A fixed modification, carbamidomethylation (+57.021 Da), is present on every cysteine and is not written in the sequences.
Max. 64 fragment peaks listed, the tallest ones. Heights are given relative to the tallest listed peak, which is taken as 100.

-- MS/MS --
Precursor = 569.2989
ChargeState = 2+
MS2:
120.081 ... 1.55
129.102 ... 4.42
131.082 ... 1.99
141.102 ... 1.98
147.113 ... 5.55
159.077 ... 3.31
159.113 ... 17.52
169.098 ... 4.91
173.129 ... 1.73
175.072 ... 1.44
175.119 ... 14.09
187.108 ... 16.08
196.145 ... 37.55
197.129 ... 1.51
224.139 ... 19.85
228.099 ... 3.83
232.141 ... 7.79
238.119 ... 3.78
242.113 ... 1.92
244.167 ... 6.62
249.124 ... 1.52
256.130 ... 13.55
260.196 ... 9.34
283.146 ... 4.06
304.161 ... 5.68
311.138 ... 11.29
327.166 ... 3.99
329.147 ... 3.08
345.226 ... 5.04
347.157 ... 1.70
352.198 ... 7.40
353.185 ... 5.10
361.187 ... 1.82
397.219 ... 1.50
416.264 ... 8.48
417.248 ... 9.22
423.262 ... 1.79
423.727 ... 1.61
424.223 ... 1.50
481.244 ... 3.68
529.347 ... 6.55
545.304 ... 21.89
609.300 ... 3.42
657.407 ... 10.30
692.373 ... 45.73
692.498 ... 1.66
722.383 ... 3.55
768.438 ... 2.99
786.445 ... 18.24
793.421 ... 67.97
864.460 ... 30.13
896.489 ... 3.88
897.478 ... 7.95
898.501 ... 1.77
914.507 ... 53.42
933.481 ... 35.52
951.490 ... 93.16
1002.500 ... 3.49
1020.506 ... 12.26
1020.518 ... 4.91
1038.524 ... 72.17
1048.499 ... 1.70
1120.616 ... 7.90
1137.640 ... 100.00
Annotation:
- 175.119: y1
- 304.161: y2
- 417.248: y3
- 545.304: y4
- 692.373: y5
- 793.421: y6
- 397.219: y6++
- 864.460: y7
- 951.490: y8
- 1038.524: y9
- 187.108: b2
- 423.727: y7-H2O++
- 424.223: y7-NH3++
- 933.481: y8-H2O
- 1020.506: y9-H2O
- 169.098: b2-H2O
- 256.130: b3-H2O
- 327.166: b4-H2O
- 159.113: a2
- 131.082: int SA-CO
- 159.077: int SA
- 175.072: int SS
- 249.124: int TF
- 347.157: int SSAT
- 120.081: Imm-F
Best candidate: VSSATFQIER
ID confidence: 99%
Molecular formula: C49H80N14O17 | Mass error: +0.6 ppm | Share of listed intensity explained: 55% | Cleavages seen: 9 of 9 | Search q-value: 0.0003 | Measured neutral mass: 1136.583 Da | Stretches of unproven order: none

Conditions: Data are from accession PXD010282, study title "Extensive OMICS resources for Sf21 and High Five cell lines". The study's record names Spodoptera frugiperda and Trichoplusia ni. Experimental condition: strain: High Five; material: cells; extract: tryptic peptides, high pH reversed-phase prefractionated; method: MaxQuant Andromeda peak list, HCD FTMS. Peptides were produced with trypsin as the protease. Where isotope peaks gave a fragment's charge, it was converted to its singly charged m/z.